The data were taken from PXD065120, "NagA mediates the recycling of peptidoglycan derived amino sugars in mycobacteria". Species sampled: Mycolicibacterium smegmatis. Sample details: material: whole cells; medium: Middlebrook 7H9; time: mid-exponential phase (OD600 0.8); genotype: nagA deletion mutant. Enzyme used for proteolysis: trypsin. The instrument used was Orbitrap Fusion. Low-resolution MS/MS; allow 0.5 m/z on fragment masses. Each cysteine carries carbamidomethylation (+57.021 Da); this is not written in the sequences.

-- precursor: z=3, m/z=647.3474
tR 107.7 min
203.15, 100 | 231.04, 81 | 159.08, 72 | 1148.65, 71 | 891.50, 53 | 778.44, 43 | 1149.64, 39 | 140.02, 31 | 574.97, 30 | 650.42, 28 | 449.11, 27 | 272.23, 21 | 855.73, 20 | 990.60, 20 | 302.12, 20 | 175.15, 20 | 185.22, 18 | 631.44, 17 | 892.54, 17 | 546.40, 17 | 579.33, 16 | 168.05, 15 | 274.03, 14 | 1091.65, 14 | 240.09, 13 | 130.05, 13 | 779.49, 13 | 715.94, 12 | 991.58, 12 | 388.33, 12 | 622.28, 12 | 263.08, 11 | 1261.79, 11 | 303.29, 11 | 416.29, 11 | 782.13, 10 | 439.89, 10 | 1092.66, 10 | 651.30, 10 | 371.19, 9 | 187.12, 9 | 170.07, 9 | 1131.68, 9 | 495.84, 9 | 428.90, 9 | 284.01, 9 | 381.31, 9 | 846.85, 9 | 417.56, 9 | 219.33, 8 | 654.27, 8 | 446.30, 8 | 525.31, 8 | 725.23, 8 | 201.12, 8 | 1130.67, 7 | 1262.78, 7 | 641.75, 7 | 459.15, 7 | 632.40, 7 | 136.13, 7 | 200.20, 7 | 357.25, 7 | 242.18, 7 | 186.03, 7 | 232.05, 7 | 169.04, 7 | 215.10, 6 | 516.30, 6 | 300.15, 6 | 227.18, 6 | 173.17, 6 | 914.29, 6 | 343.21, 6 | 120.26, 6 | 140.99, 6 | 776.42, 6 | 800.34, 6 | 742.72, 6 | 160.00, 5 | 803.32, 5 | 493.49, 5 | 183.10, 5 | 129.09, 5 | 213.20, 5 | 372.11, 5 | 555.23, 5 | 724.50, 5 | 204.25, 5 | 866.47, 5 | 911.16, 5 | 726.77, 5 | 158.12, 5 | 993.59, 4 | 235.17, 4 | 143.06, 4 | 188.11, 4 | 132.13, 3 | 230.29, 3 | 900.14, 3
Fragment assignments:
175.15	y1 +R
416.29	y3 +LK
579.33	y4 +Y
650.42	y5 +A
778.44	y6 +Q
891.50	y7 +L
446.30	y7^2+
990.60	y8 +V
495.84	y8^2+
1091.65	y9 +T
546.40	y9^2+
1148.65	y10 +G
574.97	y10^2+
1261.79	y11 +L
631.44	y11^2+
724.50	y12^2+ +W
782.13	y13^2+ +D
855.73	y14^2+ +F
231.04	b2 +TE
525.31	b9^2+
158.12	y1-NH3
1130.67	y10-H2O
1131.68	y10-NH3
203.15	a2
136.13	imm Y
159.08	imm W
779.49	y6 M+1
892.54	y7 M+1
991.58	y8 M+1
1092.66	y9 M+1
1149.64	y10 M+1
1262.78	y11 M+1
Putative IDs:
1. TEFDWLGTVLQAYLKR | almost certain, 99%
Formula: C91H138N22O25
Calculated monoisotopic mass: 1939.0203 Da
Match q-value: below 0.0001
Source protein: proline dehydrogenase (MSMEI_4989, I7FRM7)
Protein's organism: Mycolicibacterium smegmatis
Measured neutral mass: 1939.020 Da
Order taken from the database: T1-E2, L14-K15